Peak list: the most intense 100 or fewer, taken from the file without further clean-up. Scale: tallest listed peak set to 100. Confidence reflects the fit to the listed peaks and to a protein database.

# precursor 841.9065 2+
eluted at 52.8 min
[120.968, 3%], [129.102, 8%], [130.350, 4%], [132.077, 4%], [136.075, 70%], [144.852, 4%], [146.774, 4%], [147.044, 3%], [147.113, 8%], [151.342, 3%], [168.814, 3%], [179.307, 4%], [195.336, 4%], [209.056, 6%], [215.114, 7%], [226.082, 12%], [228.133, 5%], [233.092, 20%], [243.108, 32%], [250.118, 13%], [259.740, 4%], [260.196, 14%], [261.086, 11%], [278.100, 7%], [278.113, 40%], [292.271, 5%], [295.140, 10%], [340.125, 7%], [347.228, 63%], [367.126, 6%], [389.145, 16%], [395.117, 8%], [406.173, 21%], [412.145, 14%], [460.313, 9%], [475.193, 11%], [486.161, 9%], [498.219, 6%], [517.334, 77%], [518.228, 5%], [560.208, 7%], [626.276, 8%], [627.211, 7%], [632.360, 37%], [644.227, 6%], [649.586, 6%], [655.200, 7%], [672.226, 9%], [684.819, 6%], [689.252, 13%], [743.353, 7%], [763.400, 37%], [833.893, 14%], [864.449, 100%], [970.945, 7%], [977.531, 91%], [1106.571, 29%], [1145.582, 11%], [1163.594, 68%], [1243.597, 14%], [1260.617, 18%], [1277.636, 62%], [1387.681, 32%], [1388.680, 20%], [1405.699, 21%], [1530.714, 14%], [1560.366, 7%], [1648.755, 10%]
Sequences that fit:
1. YNQNGELTMDGISLK - 0.99
Modifications: none
Monoisotopic mass: 1681.7981 Da
Precursor error: +0.2 ppm
Backbone bonds with an ion: 13 of 14
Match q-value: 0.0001
Residues the ladder does not order: Y1-N2
Marked peaks:
147.11 y1
260.20 y2
347.23 y3
460.31 y4
517.33 y5
632.36 y6
763.40 y7
864.45 y8
977.53 y9
1106.57 y10
1163.59 y11
1277.64 y12
1405.70 y13
278.11 b2
406.17 b3
129.10 y1-18
1145.58 y11-18
1260.62 y12-17
1387.68 y13-18
261.09 b2-17
389.15 b3-17
560.21 b5-17
689.25 b6-17
250.12 a2
215.11 internal-NQ-28
243.11 internal-NQ
136.08 imm Y
1388.68 y13-18 isotope

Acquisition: Sample: Staphylococcus aureus. Recorded for this sample: extract: insoluble protein fraction, trypsin digest. Peptides were produced with trypsin as the protease. The instrument was Q Exactive.